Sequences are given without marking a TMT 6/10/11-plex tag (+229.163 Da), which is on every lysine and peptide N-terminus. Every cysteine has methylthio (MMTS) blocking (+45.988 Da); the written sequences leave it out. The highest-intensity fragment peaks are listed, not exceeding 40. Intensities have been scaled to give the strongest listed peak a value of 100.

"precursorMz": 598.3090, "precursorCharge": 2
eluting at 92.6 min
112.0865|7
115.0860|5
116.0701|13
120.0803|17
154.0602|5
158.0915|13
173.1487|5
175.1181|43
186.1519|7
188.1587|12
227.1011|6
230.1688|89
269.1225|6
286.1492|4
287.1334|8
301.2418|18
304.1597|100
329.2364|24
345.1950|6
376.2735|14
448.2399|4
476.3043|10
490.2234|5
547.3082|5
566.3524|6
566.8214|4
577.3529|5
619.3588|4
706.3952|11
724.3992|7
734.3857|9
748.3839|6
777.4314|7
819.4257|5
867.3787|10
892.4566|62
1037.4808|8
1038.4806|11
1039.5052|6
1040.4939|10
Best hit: VFTEADER
Probability: 0.99
Mass error: -4.1 ppm | Matched intensity: 73% | Backbone bonds with an ion: 7 of 7 | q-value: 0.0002 | Species: Rattus norvegicus | Neutral mass: 1194.603 Da
Peak annotations:
112.0865 → imm R-NH3
120.0803 → imm F
158.0915 → y_1-NH3+
175.1181 → y_1+
230.1688 → whole tag
286.1492 → y_2-H2O+
287.1334 → y_2-NH3+
301.2418 → a_1+
304.1597 → y_2+
329.2364 → b_1+
476.3043 → b_2+
490.2234 → y_4+
577.3529 → b_3+
706.3952 → b_4+
777.4314 → b_5+
867.3787 → y_7+
892.4566 → b_6+

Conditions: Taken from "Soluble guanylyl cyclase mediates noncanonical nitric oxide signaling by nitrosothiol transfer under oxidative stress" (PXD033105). Species in the dataset: Mus musculus and Rattus norvegicus. Protease: trypsin. The instrument used was Q Exactive HF.